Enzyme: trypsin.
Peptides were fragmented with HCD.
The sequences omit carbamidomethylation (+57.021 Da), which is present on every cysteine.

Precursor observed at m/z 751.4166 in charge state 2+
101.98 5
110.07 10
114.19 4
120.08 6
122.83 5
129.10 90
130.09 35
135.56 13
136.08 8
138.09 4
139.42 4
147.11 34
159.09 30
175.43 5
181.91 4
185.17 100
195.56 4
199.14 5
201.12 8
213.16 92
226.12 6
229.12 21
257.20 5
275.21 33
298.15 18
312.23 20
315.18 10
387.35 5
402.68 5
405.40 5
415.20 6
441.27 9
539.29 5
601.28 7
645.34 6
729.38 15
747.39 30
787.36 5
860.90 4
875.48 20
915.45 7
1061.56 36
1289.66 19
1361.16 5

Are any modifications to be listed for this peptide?
Nope.

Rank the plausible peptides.
LVVEWKLEDDKK [99%]

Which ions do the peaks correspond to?
- 129.10: y1-H2O+
- 130.09: y1-NH3+
- 147.11: y1+
- 159.09: imm. W
- 185.17: a2+
- 199.14: internal-VV
- 201.12: internal-VE-CO
- 213.16: b2+
- 229.12: internal-VE
- 257.20: y2-H2O+
- 275.21: y2+
- 312.23: b3+
- 315.18: internal-WK
- 415.20: internal-VEW
- 441.27: b4+
- 645.34: y10++
- 729.38: y6-H2O+
- 747.39: y6+
- 875.48: y7+
- 1061.56: y8+
- 1289.66: y10+

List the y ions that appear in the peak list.
y1, y2, y6, y7, y8 and y10.

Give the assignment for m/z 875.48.
For m/z 875.48, the assignment is y7+: the last 7 residues (KLEDDKK), charge 1+.

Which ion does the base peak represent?
Peak at m/z 185.17, assigned a2+: the first 2 residues (LV), charge 1+, minus CO.